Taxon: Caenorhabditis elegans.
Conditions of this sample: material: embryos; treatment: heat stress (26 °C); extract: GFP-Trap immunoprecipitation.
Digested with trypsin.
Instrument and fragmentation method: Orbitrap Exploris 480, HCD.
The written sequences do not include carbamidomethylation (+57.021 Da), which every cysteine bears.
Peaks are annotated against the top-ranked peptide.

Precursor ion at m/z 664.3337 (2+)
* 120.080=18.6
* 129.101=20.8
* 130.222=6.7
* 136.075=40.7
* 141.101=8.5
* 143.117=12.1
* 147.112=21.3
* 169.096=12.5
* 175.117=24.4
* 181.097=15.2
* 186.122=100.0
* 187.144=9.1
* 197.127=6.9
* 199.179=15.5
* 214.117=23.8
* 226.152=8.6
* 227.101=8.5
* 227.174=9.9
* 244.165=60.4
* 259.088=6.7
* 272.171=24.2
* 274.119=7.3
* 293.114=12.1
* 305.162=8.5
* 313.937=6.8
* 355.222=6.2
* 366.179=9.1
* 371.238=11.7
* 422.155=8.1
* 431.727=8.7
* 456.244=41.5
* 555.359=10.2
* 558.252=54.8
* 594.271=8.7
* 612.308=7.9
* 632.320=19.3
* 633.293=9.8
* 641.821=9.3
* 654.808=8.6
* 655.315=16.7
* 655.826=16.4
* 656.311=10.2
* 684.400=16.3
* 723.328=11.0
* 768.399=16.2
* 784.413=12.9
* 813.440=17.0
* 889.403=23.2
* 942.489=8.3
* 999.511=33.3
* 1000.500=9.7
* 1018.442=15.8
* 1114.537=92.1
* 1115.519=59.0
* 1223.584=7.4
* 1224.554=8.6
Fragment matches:
ion	m/z
y1+	175.117
a2+	186.122
b2+	214.117
y2+	272.171
y3+	371.238
y5+	555.359
precursor-H2O++	655.315
precursor-NH3++	655.826
y6+	684.400
y7+	813.440
y8+	942.489
y9+	999.511
y10+	1114.537
Best match: NVDGEEEALVPR [90%]
Molecular formula: C55H90N16O22 | Calculated monoisotopic mass: 1326.6416 Da | Mass error: +8.5 ppm | Explained intensity: 37% | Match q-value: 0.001 | Protein: Connector enhancer of kinase suppressor of ras (cnk-1, G5EEW9) | Residues: 450-461 | Measured neutral mass: 1326.653 Da | Residues the ladder does not order: N1-V2, A8-L9